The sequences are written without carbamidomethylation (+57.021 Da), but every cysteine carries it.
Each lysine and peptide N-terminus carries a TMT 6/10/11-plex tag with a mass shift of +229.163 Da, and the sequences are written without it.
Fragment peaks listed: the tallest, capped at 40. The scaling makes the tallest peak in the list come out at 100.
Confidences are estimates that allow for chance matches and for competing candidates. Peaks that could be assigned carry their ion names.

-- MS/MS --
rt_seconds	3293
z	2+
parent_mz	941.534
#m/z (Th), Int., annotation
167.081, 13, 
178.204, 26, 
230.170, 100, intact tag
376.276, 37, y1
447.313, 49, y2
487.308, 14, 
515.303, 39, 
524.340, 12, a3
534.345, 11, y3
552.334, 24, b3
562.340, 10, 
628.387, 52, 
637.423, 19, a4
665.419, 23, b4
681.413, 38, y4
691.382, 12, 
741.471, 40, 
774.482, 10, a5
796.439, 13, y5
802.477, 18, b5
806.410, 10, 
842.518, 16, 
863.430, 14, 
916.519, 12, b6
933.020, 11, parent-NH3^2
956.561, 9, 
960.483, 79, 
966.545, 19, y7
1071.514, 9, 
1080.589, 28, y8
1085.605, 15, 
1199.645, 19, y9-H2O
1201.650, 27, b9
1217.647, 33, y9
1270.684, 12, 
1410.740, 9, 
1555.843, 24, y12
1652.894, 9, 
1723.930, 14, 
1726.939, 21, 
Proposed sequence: PPQLHNGLDFSAK
Assignment confidence: 99%
Modified residues: only the fixed ones
Formula: C80[13C]8H138N20[15N]2O23
Monoisotopic mass: 1881.0514 Da
Intensity explained: 56%
Backbone bonds with an ion: 10 of 12
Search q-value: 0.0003
From protein: Phosphoenolpyruvate carboxykinase, cytosolic [GTP] (Pck1, Q9Z2V4)
Protein positions: 2-14
Organism: Mus musculus

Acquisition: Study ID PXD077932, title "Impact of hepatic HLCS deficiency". Derived from Mus musculus. Sample conditions: run type: fraction series; material: liver; genotype: Hlcs floxed; time: 24 h fasted; tmt mix: eGFP-injected control and iCre-injected Hlcs liver knockout; fraction: 9. Cleavage enzyme: trypsin. Acquisition: HCD on Orbitrap Fusion Lumos.